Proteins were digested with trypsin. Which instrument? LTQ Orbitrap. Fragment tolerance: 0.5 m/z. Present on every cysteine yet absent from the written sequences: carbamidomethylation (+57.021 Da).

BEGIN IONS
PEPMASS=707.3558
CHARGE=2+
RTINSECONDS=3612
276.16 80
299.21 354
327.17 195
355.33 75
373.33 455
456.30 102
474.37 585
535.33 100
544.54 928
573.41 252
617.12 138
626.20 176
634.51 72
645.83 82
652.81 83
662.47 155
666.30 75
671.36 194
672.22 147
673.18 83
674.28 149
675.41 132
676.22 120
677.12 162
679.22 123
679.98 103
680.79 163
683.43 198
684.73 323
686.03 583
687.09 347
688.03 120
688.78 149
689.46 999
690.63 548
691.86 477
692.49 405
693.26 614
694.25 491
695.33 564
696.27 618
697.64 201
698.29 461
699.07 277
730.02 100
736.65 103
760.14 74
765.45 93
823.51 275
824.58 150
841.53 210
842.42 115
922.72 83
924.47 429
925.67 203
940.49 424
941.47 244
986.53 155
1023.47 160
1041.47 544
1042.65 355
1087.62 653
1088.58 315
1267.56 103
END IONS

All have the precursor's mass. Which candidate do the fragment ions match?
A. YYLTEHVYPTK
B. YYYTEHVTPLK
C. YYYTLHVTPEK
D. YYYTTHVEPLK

Best fit: C

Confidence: secure, 99%
Peak annotations: 276.16 (y2); 299.21 (a2); 327.17 (b2); 355.33 (y3-H2O); 373.33 (y3); 456.30 (y4-H2O); 474.37 (y4); 544.54 (y9^2); 573.41 (y5); 626.20 (y10^2); 634.51 (b10^2); 698.29 (precursor-H2O^2); 823.51 (y7); 824.58 (y7 M+1); 841.53 (b6); 842.42 (b6 M+1); 924.47 (y8); 925.67 (y8 M+1); 940.49 (b7); 941.47 (b7 M+1); 1023.47 (b8-H2O); 1041.47 (b8); 1042.65 (b8 M+1); 1087.62 (y9); 1088.58 (y9 M+1); 1267.56 (b10)